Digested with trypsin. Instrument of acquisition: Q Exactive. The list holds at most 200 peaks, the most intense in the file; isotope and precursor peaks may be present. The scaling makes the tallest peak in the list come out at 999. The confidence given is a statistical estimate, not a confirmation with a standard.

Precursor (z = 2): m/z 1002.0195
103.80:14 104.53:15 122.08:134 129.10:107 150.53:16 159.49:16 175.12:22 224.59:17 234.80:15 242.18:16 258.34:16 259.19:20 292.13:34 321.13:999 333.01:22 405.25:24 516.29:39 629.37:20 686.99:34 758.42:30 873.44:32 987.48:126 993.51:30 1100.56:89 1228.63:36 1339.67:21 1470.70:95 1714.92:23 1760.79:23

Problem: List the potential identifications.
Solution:
1. LKYQNQQLNDELNNLR | secure

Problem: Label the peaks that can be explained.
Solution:
ion	m/z
y1	175.12
b2	242.18
b3	405.25
y4	516.29
y5	629.37
y6	758.42
y7	873.44
y8	987.48
p-NH3++	993.51
y9	1100.56
y10	1228.63
y11-NH3	1339.67
y12	1470.70